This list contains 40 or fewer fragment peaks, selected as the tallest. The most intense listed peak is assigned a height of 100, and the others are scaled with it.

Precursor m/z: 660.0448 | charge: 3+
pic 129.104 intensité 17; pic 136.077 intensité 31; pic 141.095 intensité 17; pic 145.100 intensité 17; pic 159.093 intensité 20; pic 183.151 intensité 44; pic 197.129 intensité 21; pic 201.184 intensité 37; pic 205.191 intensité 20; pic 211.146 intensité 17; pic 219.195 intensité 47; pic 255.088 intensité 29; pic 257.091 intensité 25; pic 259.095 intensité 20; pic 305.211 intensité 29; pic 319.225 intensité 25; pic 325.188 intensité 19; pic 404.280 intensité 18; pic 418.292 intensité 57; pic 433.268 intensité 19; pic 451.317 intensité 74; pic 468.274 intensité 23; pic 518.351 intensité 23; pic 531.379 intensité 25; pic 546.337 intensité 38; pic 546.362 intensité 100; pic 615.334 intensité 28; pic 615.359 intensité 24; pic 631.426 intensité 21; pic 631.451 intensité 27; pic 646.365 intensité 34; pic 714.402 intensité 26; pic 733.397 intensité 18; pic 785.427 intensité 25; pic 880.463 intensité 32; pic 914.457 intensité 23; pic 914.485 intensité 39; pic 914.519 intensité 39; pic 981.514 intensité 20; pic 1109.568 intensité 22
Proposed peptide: (itraq8)-YFVAELAAMNIK(itraq8) 0.90
Precursor mass error: -4.7 ppm
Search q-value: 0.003
Protein: DNA-directed RNA polymerase subunit beta (POLR1B, A0ABI7Z7W0)
Precursor neutral mass: 1977.113 Da
Stretches of unproven order: A4-E5, L6-I11
What each peak is: [(451.317, "y1"), (468.274, "b1"), (615.334, "b2"), (714.402, "b3"), (914.485, "b5"), (136.077, "Y immonium"), (305.211, "cleaved tag")]

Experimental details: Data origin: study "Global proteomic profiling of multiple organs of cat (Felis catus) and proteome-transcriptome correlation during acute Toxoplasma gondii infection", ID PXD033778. The specimen is from Felis catus. Experimental condition: time: 7 days post-infection. The protease used was trypsin. The instrument in this experiment was TripleTOF 5600.